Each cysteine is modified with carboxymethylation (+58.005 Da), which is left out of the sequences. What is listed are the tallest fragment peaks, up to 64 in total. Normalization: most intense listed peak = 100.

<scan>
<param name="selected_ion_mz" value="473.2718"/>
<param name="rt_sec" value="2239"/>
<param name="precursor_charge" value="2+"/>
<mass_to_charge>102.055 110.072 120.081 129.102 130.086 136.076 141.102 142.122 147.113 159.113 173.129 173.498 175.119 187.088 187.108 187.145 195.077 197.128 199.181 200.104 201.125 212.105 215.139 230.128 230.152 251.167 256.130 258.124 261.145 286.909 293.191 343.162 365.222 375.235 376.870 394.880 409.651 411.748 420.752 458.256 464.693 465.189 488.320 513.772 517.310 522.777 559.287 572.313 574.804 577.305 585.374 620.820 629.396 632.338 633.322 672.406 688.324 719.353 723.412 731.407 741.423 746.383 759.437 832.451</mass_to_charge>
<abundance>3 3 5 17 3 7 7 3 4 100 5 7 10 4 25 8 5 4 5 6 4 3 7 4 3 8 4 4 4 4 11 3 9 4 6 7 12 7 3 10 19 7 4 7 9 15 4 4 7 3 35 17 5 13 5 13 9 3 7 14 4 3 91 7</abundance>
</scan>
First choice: SVSSPLLSR
Certainty: 0.99
Alternatives: nothing close
Mods: none
Elemental formula: C40H72N12O14
Calculated monoisotopic mass: 944.5291 Da
Share of listed intensity explained: 48%
Bonds covered: 6 of 8
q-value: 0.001
Precursor neutral mass: 944.529 Da
Assignments: a2 = 159.113, int. LS-28 = 173.129, y1 = 175.119, b2 = 187.108, int. LS = 201.125, b3-18 = 256.130, y5(2+) = 293.191, b4-18 = 343.162, y3 = 375.235, y8-18(2+) = 420.752, y4 = 488.320, y5 = 585.374, y6 = 672.406, y7-18 = 741.423, y7 = 759.437

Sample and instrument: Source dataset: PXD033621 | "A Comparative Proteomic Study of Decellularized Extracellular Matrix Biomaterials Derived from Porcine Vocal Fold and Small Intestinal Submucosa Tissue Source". The material is from Sus scrofa. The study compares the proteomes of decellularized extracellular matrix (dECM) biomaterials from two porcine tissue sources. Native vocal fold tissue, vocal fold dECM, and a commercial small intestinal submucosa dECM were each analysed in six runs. Experimental condition: material: vocal fold; treatment: decellularized. Peptides were produced with trypsin as the protease. Mass spectrometer: Orbitrap Fusion.